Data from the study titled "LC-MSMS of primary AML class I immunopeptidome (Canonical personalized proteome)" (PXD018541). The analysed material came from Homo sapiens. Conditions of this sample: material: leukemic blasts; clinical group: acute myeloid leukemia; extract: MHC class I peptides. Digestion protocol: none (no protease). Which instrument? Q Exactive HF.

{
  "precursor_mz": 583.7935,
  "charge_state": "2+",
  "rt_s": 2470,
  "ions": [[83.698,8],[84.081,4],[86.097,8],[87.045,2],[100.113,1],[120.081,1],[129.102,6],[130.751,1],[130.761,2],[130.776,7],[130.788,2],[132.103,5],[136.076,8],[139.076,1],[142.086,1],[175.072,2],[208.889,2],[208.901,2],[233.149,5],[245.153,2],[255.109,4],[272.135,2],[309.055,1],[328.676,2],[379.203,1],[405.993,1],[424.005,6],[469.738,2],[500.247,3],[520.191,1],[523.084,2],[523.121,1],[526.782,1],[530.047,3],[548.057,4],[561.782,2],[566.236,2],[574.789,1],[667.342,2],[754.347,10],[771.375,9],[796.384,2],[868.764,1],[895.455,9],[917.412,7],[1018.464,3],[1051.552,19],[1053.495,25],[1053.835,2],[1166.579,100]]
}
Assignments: L/I immonium = 86.097, y1+ = 132.103, Y immonium = 136.076, y2+ = 233.149, b2-NH3+ = 255.109, b2+ = 272.135, b5++ = 328.676, b4+ = 500.247, prec-H2O++ = 574.789, y5+ = 667.342, b6-NH3+ = 754.347, b6+ = 771.375, y6+ = 796.384, y7+ = 895.455, b7-NH3+ = 917.412, b8-NH3+ = 1018.464, y8+ = 1051.552, prec+ = 1166.579
Putative peptide: DRVERDYTI
Match confidence: 0.99
Modified residues: none; Elemental formula: C49H79N15O18; Intensity explained: 67%; Cleavages seen: 8 of 8; Protein: Protein sidekick-2 (SDK2, Q58EX2); Protein's organism: Homo sapiens; Observed mass: 1165.572 Da; Order not fixed by the main ion series: none